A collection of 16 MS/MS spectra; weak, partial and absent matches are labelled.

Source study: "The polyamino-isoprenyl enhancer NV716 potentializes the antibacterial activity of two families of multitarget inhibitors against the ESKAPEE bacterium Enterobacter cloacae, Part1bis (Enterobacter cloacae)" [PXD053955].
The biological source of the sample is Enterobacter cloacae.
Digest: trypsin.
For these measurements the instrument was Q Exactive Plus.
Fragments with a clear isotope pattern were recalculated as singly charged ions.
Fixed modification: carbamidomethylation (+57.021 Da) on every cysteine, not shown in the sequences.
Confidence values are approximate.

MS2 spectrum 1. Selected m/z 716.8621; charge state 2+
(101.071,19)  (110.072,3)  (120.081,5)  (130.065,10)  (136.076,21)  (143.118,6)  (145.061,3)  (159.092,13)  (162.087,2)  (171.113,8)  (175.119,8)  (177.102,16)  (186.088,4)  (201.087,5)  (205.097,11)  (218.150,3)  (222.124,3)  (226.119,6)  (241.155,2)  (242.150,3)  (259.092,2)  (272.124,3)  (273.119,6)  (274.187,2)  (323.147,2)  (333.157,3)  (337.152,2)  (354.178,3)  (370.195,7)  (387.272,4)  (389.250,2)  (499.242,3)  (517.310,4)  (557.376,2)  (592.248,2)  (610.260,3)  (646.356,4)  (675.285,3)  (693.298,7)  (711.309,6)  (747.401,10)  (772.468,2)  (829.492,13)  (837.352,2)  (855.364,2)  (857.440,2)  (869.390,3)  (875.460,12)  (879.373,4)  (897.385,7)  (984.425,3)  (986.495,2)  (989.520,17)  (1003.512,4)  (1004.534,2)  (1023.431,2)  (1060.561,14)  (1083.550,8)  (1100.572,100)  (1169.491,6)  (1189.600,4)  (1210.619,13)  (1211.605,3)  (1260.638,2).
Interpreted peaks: y9 at 1100.57, imm Q at 101.07, a2 at 177.10, y10-H2O at 1210.62, y7 at 875.46, b2 at 205.10, y6 at 747.40, y9-NH3 at 1083.55, y1 at 175.12, internal QP at 226.12, imm F at 120.08, y4 at 517.31, y8 at 1003.51, y5 at 646.36, b3 at 333.16, internal QPQ at 354.18, y10-NH3 at 1211.61, y3 at 389.25, y8-NH3 at 986.50
Best candidate: GFQPQQTEQTLR
Confidence: high
Competing matches: none

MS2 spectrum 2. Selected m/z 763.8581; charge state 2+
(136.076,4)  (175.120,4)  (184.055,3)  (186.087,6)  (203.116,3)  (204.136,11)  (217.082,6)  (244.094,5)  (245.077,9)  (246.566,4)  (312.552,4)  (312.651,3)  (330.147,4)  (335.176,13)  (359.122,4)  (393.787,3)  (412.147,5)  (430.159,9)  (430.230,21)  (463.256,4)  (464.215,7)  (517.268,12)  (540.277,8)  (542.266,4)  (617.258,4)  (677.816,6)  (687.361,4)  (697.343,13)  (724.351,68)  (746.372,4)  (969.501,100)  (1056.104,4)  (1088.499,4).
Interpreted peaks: y10 at 969.50, y4 at 430.23, y15-H2O(2+) at 697.34, y5 at 517.27, y2 at 204.14, b2 at 245.08, b5 at 430.16, y11-H2O(2+) at 540.28, a2 at 217.08, internal GQ at 186.09, internal EGG at 244.09, b5-H2O at 412.15, b4 at 359.12, y7 at 687.36
Best candidate: DEGGAQPGQVASPEGK
Confidence: high
Competing matches: none

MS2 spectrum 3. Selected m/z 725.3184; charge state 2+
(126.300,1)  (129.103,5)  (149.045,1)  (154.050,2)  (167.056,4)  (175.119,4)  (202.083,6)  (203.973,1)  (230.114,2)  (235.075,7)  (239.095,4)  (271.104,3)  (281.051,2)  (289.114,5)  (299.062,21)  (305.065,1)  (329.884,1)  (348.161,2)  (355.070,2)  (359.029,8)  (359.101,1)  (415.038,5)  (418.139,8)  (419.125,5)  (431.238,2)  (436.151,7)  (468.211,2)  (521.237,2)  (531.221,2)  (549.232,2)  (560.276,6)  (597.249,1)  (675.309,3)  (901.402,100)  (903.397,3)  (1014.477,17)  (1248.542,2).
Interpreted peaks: y7 at 901.40, y8 at 1014.48, b4-H2O at 418.14, internal SM[+15.9949] at 235.08, b4 at 436.15, y4 at 560.28, b2 at 202.08, b3 at 289.11, b4-NH3 at 419.13, y1 at 175.12, y5 at 675.31, b3-H2O at 271.10, a5 at 521.24, b5 at 549.23, y10 at 1248.54, b5-H2O at 531.22, y3 at 431.24, internal SM[+15.9949]L at 348.16
Best candidate: SNSM[+15.9949]LPEDEQQR
Confidence: high
Competing matches: none

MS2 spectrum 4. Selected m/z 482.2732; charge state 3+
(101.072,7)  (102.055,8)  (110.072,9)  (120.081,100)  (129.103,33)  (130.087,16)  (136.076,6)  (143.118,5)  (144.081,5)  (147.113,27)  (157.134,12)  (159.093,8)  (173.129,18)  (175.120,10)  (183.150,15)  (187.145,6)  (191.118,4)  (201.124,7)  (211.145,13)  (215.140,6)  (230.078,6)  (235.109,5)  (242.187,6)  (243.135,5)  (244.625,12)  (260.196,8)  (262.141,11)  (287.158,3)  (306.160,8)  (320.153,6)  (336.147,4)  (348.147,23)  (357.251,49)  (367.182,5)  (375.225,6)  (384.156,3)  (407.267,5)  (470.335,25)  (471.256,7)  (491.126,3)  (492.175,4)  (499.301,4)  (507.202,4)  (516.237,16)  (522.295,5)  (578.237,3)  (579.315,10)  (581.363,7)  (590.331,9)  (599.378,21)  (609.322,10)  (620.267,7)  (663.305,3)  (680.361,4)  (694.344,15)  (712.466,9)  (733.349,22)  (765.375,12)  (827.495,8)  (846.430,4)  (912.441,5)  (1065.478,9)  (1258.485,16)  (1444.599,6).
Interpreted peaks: imm F at 120.08, y3 at 357.25, y1-H2O at 129.10, y1 at 147.11, y4 at 470.34, b6 at 733.35, y5 at 599.38, y1-NH3 at 130.09, internal LP-CO at 183.15, internal LP at 211.15, y6 at 712.47, y7 at 827.50, imm E at 102.06, y2 at 260.20, b4 at 471.26, y5-H2O at 581.36, internal ND at 230.08, internal LE-CO at 215.14, b2 at 242.19, internal LE at 243.14, b6(2+) at 367.18, internal NDFD at 492.18, b7 at 846.43
Best candidate: LKNDFDLELPIK
Confidence: high
Competing matches: none

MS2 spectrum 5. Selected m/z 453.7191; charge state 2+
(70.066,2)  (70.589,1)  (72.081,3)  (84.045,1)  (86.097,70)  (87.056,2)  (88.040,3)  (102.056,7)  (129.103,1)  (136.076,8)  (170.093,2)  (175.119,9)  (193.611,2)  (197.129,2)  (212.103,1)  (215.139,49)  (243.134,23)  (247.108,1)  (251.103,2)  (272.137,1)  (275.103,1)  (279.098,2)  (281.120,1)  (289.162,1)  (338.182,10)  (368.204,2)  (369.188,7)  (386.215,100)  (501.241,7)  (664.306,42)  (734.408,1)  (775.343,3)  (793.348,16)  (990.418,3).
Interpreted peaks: y3 at 386.22, imm L/I at 86.10, a2 at 215.14, y5 at 664.31, b2 at 243.13, y6 at 793.35, y1 at 175.12, imm Y at 136.08, y3-NH3 at 369.19, y4 at 501.24, imm E at 102.06, imm D at 88.04, y6-H2O at 775.34, y3-H2O at 368.20, imm N at 87.06, internal YD at 279.10, imm P at 70.07, internal YD-CO at 251.10, imm E-H2O at 84.05, internal PN at 212.10, y2-NH3 at 272.14, y2 at 289.16
Best candidate: LEYDPNR
Confidence: high
Competing matches: none

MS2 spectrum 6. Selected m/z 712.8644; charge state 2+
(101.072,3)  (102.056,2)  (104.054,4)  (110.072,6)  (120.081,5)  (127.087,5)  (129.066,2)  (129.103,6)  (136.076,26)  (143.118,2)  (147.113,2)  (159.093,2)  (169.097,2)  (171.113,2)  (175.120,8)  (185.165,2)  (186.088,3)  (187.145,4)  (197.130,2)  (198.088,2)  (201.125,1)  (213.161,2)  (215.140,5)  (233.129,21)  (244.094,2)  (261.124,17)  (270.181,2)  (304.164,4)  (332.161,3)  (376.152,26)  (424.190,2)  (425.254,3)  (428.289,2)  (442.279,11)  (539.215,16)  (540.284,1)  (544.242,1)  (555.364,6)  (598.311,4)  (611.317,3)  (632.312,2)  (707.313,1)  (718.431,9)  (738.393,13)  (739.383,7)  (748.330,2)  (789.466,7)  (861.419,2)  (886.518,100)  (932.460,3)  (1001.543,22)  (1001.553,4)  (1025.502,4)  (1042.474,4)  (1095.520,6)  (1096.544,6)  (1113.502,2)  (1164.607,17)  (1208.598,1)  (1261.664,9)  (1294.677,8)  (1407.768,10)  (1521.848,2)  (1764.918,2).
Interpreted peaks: y8 at 886.52, internal PYD at 376.15, imm Y at 136.08, y9 at 1001.54, a2 at 233.13, y10 at 1164.61, b2 at 261.12, b4 at 539.22, y4 at 442.28, y11 at 1261.66, y6 at 718.43, y1 at 175.12, y7 at 789.47, y5 at 555.36, internal PAY at 332.16, y4-NH3 at 425.25, b3 at 424.19, internal VA-CO at 143.12, internal PA at 169.10, internal VA at 171.11, internal PV at 197.13, internal PYDPA at 544.24, b6 at 707.31
Best candidate: YPYDPAYLPVAR
Confidence: high
Competing matches: none

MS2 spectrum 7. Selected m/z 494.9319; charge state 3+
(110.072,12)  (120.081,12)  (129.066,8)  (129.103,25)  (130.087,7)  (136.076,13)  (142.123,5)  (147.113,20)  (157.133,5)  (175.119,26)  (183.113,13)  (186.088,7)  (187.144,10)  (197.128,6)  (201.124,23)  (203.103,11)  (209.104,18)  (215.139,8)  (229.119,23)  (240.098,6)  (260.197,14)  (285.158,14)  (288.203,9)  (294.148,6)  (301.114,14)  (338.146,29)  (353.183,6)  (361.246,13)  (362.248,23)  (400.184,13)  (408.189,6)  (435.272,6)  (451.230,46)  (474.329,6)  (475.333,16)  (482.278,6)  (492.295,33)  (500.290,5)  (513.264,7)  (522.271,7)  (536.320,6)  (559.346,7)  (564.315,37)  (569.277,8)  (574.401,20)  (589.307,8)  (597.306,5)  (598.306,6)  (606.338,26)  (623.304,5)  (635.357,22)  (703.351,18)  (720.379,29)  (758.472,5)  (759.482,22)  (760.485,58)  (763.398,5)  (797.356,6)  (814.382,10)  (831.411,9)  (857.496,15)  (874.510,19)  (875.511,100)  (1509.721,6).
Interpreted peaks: b4 at 451.23, b5 at 564.32, y4 at 492.30, y6 at 720.38, b3 at 338.15, y1 at 175.12, y5 at 606.34, b6 at 635.36, y6-NH3 at 703.35, b2 at 209.10, imm F at 120.08, imm H at 110.07, y7-NH3 at 831.41, y2 at 288.20, y5-NH3 at 589.31, a5 at 536.32, y3 at 435.27
Best candidate: AHELLAQNNGFIR
Confidence: high
Competing matches: none

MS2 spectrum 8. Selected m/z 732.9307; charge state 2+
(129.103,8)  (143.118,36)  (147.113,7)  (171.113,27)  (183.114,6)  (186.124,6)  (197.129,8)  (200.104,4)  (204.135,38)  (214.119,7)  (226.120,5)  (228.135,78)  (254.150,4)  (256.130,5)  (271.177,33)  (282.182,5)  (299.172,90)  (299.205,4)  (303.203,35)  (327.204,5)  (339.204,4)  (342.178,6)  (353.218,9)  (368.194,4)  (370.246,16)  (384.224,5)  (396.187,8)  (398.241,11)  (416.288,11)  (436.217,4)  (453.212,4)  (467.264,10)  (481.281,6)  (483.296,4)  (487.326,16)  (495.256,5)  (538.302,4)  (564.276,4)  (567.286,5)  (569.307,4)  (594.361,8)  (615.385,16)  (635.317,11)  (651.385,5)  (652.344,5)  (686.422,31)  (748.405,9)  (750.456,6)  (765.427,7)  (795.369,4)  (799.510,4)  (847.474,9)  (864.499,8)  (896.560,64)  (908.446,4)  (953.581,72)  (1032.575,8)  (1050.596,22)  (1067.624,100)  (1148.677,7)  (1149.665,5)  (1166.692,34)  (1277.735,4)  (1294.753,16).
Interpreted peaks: y11 at 1067.62, b4 at 299.17, b3 at 228.14, y10 at 953.58, y9 at 896.56, y2 at 204.14, a2 at 143.12, y3 at 303.20, y12 at 1166.69, a4 at 271.18, y7 at 686.42, b2 at 171.11, y11-NH3 at 1050.60, y6 at 615.39, y14 at 1294.75, y5 at 487.33, a5 at 370.25, b5 at 398.24, y4 at 416.29, y1-H2O at 129.10, internal PIAQAI at 594.36, y1 at 147.11, internal VN at 214.12, internal PIAQA at 481.28, y2-H2O at 186.12, internal GAVN at 342.18, y12-NH3 at 1149.67, b6-NH3 at 495.26, internal VGAV at 327.20, internal IAQA at 384.22, internal PIA at 282.18, internal AQ at 200.10, internal GPIA at 339.20, b7 at 569.31, y8 at 799.51, internal VNGP at 368.19, y14-NH3 at 1277.74
Best candidate: AVGAVNGPIAQAIVGK
Confidence: high
Competing matches: none

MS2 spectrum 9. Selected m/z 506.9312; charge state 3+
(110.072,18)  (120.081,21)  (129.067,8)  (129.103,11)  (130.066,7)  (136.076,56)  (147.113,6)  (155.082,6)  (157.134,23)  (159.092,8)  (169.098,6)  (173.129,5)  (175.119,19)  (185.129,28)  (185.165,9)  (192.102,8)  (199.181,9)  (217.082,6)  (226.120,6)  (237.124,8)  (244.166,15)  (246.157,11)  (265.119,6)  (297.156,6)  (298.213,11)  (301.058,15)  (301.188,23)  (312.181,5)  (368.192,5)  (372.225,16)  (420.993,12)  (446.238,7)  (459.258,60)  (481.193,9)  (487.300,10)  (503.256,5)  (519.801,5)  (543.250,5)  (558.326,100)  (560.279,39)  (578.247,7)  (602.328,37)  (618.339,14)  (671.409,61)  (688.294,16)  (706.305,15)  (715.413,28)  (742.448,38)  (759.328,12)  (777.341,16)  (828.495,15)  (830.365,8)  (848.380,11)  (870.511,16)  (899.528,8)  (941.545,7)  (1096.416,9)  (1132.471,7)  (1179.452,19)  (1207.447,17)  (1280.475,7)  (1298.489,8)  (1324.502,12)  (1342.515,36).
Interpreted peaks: y6 at 558.33, y7 at 671.41, y5 at 459.26, imm Y at 136.08, y8 at 742.45, internal AL at 185.13, y3 at 301.19, internal AL-CO at 157.13, b7-H2O at 688.29, b8 at 777.34, y10 at 870.51, y4 at 372.23, b7 at 706.31, y2 at 244.17, b8-H2O at 759.33, y1-H2O at 129.10, b9 at 848.38, b4 at 481.19, a2 at 237.12, b9-H2O at 830.37, internal AG at 129.07, b5 at 578.25, y11 at 941.55, internal PAG at 226.12, internal PA at 169.10, b2 at 265.12, internal GP at 155.08, y1 at 147.11, internal TD at 217.08, internal PAGA at 297.16, y12(2+) at 519.80, internal PAGAA at 368.19
Best candidate: YTDTPAGAALVSAGPK
Confidence: high
Competing matches: none

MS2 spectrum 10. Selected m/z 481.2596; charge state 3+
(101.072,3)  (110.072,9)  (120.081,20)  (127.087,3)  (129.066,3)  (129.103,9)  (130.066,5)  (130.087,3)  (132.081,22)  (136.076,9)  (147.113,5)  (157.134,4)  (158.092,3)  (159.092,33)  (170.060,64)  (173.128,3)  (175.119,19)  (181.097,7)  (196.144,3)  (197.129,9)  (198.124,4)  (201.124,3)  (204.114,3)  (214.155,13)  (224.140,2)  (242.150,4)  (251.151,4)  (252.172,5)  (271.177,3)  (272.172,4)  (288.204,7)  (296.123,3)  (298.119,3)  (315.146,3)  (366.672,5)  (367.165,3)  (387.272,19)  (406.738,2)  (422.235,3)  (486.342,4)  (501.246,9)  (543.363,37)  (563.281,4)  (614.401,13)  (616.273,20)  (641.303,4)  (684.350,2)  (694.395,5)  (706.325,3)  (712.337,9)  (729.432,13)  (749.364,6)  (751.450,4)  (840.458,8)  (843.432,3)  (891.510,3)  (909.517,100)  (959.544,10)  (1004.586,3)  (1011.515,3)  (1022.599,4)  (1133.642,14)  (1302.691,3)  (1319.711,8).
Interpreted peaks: no ion series assigned
Best candidate: unidentified

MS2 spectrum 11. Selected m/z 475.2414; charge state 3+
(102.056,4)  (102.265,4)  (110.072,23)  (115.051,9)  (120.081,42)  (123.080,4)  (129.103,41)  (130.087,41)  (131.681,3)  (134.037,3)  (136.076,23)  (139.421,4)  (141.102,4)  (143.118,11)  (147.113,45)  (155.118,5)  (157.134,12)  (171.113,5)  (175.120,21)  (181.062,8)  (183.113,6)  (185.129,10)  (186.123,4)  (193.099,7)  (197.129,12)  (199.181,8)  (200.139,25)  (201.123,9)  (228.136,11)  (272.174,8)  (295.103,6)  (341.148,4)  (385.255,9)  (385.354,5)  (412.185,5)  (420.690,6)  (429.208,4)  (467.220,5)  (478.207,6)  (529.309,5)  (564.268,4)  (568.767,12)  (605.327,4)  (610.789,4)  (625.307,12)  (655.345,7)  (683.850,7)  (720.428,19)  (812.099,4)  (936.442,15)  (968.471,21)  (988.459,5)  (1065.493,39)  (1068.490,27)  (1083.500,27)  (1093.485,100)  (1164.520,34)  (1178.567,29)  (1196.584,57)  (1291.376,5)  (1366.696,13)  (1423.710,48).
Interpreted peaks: no ion series assigned
Best candidate: no confident match

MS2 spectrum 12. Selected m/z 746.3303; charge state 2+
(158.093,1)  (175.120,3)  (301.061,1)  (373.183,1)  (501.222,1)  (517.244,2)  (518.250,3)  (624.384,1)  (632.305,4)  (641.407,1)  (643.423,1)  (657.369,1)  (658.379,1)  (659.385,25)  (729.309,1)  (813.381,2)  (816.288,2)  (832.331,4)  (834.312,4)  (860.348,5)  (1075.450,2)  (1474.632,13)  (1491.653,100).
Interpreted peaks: no ion series assigned
Best candidate: unassigned

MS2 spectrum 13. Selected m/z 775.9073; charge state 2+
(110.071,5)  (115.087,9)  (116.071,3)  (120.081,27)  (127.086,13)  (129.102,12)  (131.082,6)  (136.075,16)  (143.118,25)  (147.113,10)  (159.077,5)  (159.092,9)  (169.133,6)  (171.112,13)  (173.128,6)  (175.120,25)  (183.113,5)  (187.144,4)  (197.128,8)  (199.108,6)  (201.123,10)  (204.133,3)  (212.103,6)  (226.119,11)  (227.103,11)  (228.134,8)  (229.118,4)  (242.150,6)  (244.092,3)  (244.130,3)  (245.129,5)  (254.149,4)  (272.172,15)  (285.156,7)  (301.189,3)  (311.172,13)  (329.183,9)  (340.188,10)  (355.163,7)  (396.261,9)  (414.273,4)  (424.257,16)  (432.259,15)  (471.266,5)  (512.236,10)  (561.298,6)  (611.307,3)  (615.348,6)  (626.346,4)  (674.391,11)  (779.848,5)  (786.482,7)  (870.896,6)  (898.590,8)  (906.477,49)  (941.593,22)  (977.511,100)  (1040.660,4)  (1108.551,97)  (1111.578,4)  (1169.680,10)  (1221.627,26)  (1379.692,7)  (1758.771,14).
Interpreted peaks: no ion series assigned
Best candidate: unidentified

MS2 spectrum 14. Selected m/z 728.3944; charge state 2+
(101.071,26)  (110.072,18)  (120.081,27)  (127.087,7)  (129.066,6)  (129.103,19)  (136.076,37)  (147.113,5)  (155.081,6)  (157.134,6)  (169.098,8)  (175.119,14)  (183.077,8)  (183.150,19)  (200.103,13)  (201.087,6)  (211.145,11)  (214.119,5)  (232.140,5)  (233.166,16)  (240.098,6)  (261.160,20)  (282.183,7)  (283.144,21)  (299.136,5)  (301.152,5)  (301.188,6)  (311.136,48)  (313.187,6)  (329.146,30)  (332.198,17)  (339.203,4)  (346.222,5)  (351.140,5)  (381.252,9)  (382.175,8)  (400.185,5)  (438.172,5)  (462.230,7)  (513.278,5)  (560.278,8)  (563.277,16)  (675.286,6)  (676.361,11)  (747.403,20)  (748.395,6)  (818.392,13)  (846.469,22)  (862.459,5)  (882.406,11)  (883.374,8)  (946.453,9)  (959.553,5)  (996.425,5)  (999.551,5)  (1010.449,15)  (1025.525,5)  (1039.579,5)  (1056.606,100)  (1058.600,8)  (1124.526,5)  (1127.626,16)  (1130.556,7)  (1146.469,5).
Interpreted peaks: y11 at 1056.61, b3-H2O at 311.14, b3 at 329.15, imm Q at 101.07, y9 at 846.47, y8 at 747.40, y1-H2O at 129.10, y6 at 563.28, y12 at 1127.63, y7 at 676.36, internal APIV at 381.25, b4-H2O at 382.18, b2-H2O at 183.08, y5 at 462.23, internal API at 282.18, b2 at 201.09, b4 at 400.19, y10 at 959.55, a3 at 301.15, y1 at 147.11, y11-NH3 at 1039.58
Best candidate: EAQAPIVAITGSNGK
Confidence: high
Competing matches: none

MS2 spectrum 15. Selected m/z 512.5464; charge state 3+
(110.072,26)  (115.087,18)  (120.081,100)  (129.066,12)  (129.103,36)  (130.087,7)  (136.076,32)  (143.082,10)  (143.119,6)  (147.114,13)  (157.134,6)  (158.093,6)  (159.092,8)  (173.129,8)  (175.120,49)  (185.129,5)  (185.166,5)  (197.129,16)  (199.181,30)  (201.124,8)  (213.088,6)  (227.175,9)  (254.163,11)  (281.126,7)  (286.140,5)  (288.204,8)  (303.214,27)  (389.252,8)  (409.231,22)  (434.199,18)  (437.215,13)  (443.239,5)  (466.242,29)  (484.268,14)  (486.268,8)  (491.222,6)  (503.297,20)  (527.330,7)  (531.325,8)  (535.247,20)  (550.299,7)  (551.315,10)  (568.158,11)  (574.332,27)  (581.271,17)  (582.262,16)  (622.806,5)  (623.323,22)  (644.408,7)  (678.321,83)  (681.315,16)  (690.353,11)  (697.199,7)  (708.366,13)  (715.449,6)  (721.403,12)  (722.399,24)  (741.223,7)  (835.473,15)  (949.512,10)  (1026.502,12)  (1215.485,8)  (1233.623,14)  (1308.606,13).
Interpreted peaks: no ion series assigned
Best candidate: no peptide assigned

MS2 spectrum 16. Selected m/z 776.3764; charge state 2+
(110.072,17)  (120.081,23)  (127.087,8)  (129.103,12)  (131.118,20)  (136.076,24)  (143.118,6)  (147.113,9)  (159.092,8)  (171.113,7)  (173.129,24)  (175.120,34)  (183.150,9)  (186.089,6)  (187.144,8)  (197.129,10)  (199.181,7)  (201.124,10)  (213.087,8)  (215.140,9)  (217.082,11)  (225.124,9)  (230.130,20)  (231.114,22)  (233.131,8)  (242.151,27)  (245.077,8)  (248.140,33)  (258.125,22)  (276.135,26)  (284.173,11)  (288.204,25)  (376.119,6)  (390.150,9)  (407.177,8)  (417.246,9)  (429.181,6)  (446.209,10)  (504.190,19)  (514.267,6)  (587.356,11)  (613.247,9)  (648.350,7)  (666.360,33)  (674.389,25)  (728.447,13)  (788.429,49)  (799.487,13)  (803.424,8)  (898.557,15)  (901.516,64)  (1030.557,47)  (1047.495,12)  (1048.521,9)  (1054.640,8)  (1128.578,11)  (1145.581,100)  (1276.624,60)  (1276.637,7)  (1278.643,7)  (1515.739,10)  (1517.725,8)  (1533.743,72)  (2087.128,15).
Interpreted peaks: no ion series assigned
Best candidate: unidentified